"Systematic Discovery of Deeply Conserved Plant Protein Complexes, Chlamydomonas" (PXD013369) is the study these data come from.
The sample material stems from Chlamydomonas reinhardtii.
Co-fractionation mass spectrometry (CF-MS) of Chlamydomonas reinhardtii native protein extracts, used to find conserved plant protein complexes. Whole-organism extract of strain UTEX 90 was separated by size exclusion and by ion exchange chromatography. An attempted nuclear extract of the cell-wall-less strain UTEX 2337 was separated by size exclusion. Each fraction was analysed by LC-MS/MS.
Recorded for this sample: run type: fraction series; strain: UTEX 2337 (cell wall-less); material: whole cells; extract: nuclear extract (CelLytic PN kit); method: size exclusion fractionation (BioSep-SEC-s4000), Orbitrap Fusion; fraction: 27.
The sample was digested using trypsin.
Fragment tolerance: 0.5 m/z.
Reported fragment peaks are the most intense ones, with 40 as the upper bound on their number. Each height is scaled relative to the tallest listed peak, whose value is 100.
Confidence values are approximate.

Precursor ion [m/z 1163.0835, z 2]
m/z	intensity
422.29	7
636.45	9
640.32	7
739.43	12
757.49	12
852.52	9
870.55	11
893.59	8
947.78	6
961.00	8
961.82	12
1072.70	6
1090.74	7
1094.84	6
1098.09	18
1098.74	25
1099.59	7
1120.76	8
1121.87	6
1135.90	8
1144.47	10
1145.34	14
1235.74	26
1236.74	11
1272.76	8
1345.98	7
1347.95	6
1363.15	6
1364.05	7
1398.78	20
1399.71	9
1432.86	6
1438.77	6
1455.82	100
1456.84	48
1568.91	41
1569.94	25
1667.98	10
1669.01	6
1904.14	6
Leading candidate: EQLSEAVIGYDNLDAATLFQK, probability 99%
Modifications: none | Formula: C103H161N25O36 | Bonds covered: 10 of 20 | From protein: Glycerol-3-phosphate dehydrogenase [NAD(+)] (CHLRE_10g421700v5, A0A2K3D977) | Position in protein: 479-499 | Organism: Chlamydomonas reinhardtii | Order not shown by the fragments: Q2-A6, N12-L13, D14-A16, T17-L18, F19-K21
Annotation:
- 422.29: y3
- 636.45: y5
- 893.59: y8
- 1120.76: y10
- 1235.74: y11
- 1398.78: y12
- 1455.82: y13
- 1568.91: y14
- 1667.98: y15
- 1098.74: y20++
- 757.49: b7
- 870.55: b8
- 1090.74: b10
- 1432.86: b13
- 1904.14: b18
- 1438.77: y13-NH3
- 640.32: b6-H2O
- 739.43: b7-H2O
- 852.52: b8-H2O
- 1072.70: b10-H2O
- 1121.87: y10 isotope
- 1236.74: y11 isotope
- 1399.71: y12 isotope
- 1456.84: y13 isotope
- 1569.94: y14 isotope
- 1669.01: y15 isotope